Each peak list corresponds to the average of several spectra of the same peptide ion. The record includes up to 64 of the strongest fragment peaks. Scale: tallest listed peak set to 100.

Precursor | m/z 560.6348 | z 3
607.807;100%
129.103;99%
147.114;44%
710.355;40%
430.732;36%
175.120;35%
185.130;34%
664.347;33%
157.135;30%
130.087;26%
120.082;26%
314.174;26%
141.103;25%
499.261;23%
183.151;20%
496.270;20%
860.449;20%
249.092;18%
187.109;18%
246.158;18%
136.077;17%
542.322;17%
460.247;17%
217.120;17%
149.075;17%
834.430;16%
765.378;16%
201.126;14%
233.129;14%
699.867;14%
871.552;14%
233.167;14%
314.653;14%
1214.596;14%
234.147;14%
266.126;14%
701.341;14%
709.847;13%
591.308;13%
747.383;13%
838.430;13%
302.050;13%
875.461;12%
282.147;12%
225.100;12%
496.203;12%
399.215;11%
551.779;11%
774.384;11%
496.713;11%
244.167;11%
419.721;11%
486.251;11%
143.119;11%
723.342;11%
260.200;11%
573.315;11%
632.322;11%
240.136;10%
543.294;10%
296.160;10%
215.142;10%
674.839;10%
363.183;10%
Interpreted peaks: a2 at 157.135 | y1 at 175.120 | b2 at 185.130 | int(APA) at 240.136 | y4-H2O at 486.251 | y14^3 at 499.261 | y11^2 at 607.807 | y5 at 632.322 | y12^2 at 664.347 | y13^2 at 699.867 | y11 at 1214.596
Likeliest peptide: LAPALPANDGKQTPMR (confidence 90%)
Modified residues: none; Elemental formula: C72H122N22O22S; Theoretical neutral mass: 1678.8825 Da; Backbone bonds with an ion: 6 of 15; From protein: Uncharacterized protein YneG (yneG, P76148); Residues: 50-65

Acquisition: Sampled organism(s): Escherichia coli. The fragments were produced by HCD.